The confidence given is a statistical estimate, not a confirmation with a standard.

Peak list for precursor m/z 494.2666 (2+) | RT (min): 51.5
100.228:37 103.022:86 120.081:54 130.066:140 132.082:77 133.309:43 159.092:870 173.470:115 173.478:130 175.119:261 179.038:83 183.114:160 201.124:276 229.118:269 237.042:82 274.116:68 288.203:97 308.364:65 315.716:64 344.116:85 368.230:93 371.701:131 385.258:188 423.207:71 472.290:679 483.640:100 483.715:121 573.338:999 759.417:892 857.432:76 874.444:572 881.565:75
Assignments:
| m/z | ion |
|---|---|
| 159.092 | imm. W |
| 175.119 | y1 |
| 201.124 | a2 |
| 229.118 | b2 |
| 288.203 | y2 |
| 368.230 | y3-NH3 |
| 371.701 | y6-NH3^2 |
| 385.258 | y3 |
| 472.290 | y4 |
| 573.338 | y5 |
| 759.417 | y6 |
| 874.444 | y7 |
Candidates:
1. LDWTSPLR, probability 99%
PTMs: none | Formula: C45H70N12O13 | Theoretical neutral mass: 986.5185 Da | Precursor mass error: +0.1 ppm | Backbone bonds with an ion: 7 of 7 | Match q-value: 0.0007 | Protein's organism: Mytilus edulis

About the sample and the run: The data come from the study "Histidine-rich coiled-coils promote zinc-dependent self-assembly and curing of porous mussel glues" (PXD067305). Organism of origin: Mytilus edulis. The digest was prepared with trypsin. Instrument: Orbitrap Fusion.